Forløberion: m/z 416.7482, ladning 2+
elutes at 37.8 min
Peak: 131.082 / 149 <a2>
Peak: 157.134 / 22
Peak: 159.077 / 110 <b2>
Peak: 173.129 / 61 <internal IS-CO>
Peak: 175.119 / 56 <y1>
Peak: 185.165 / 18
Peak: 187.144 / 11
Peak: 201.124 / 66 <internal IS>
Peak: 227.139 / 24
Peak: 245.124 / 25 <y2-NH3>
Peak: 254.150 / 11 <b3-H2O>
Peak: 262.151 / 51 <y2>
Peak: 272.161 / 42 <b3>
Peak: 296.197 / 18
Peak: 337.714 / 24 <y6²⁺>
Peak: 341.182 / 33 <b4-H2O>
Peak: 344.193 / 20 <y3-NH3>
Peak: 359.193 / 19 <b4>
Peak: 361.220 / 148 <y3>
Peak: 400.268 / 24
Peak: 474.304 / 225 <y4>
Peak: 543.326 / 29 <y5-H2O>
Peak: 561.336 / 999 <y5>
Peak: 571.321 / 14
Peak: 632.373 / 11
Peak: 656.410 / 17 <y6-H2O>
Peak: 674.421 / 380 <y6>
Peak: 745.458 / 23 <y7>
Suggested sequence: SAISLVSR
How sure: 0.99
Calculated monoisotopic mass: 831.4814 Da
Neutral mass: 831.482 Da
Residues the ladder does not order: none

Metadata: Biological source: Dehalococcoides mccartyi CBDB1. Conditions of this sample: strain: CBDB1; material: cells; medium: carbonate-buffered synthetic medium with acetate, hydrogen and 1,2,3-trichlorobenzene. enzyme=trypsin.